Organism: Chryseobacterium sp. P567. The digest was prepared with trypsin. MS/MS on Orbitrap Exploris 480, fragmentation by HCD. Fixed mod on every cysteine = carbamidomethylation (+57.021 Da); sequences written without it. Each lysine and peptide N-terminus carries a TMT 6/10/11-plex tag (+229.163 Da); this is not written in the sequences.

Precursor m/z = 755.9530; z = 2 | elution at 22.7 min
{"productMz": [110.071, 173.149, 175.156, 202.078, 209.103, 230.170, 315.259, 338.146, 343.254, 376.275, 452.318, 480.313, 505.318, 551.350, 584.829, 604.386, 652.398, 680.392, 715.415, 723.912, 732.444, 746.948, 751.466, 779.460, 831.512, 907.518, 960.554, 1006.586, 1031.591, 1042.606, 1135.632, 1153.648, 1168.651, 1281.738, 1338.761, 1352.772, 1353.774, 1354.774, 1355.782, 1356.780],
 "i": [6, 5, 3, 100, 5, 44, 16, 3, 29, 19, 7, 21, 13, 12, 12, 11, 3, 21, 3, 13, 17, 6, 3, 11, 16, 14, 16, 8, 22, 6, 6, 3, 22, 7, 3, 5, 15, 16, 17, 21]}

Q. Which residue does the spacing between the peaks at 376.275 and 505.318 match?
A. The spacing of 129.043 matches glutamate (E), whose residue mass is 129.043.

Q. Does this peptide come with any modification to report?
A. None to report.

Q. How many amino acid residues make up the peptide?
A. 9 amino acid residues.

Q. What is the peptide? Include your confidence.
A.
1. LHAEVQVEK (confidence 99%)

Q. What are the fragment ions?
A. intact tag (230.170); b1 (343.254); y7 (1031.591); y8 (1168.651); b2 (480.313); b4 (680.392); y1 (376.275); y4 (732.444); y5 (831.512); a1 (315.259); y6 (960.554); b6 (907.518); y2 (505.318); y8²⁺ (584.829); b3 (551.350); b5 (779.460); y3 (604.386); b7 (1006.586); a2 (452.318); immonium H (110.071); prec-H2O²⁺ (746.948); b8 (1135.632); int. HA (209.103); a4 (652.398); a5 (751.466); y4-NH3 (715.415); int. HAE (338.146)

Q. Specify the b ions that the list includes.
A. b1, b2, b3, b4, b5, b6, b7 and b8.

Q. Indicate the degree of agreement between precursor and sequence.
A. Compared with the calculated m/z (755.9533), the error amounts to -0.4 ppm.

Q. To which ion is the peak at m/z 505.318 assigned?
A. m/z 505.318 is y2: the last 2 residues (EK), charge 1+.

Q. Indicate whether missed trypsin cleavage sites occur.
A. No site was missed.